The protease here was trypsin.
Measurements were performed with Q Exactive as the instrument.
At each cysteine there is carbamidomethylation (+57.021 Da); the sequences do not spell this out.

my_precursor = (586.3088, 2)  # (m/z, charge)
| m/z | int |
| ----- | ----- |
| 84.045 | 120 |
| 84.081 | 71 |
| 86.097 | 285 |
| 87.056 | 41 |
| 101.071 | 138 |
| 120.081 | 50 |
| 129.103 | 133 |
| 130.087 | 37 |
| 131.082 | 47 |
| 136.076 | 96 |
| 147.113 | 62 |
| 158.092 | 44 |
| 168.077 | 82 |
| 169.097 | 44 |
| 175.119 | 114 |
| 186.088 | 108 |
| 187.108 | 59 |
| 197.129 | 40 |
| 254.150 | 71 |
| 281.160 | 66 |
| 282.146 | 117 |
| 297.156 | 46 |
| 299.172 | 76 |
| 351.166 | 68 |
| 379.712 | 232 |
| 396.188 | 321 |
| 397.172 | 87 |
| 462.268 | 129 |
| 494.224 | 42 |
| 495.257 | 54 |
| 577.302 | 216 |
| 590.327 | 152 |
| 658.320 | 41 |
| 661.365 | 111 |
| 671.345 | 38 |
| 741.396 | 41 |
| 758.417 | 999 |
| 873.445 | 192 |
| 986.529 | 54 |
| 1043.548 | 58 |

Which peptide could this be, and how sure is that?
QGIDPAQSSLR [secure, 99%]

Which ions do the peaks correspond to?
immonium Q-NH3 84.045
immonium L/I 86.097
a(1) 101.071
a(2) 158.092
b(2)-H2O 168.077
internal PA 169.097
y(1) 175.119
b(2) 186.088
b(3)-H2O 281.160
b(3)-NH3 282.146
internal PAQ 297.156
b(3) 299.172
y(7)^2+ 379.712
b(4)-H2O 396.188
b(4)-NH3 397.172
y(4) 462.268
b(5)-NH3 494.224
parent-H2O^2+ 577.302
y(5) 590.327
y(6) 661.365
y(7)-NH3 741.396
y(7) 758.417
y(8) 873.445
y(9) 986.529
y(10) 1043.548

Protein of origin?
Phenylacetate-coenzyme A ligase (WI38_28350, A0A102JY83, Burkholderia ubonensis), residues 198 to 208 (shared; other genes: 1).